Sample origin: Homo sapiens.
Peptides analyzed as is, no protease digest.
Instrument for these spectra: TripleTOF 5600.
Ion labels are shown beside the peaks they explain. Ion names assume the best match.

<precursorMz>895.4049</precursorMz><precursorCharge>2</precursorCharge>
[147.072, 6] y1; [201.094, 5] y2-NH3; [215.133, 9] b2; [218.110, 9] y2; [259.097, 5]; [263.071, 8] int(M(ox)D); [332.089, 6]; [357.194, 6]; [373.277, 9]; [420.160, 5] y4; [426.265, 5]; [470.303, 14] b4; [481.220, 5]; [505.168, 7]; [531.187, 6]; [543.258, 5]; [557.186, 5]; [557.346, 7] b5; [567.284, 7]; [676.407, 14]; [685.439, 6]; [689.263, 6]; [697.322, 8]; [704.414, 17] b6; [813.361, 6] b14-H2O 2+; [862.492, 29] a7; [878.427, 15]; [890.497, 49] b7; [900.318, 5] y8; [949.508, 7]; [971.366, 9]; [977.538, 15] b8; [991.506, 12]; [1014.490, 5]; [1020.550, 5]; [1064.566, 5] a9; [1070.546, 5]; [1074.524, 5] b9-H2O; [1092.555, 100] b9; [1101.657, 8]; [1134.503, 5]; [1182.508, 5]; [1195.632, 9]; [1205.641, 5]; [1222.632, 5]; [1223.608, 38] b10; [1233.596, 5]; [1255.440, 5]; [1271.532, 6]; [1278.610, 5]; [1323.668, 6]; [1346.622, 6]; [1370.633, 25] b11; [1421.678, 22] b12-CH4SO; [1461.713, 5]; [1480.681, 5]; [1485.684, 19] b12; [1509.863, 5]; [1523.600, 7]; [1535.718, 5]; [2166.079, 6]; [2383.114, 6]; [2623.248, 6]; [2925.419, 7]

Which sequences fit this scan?
1) TLVRSFWSDMM(ox)DSAQ (0.90)
2) TLVRSFWSDM(ox)MDSAQ (0.05)
These differ only in where the modification sits.

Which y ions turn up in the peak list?
y1, y2, y4 and y8.

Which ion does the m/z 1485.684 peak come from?
m/z 1485.684: b12, the first 12 residues (TLVRSFWSDMMD), charge 1+.

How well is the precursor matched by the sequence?
theoretical_mz=895.3978; error=+7.9 ppm.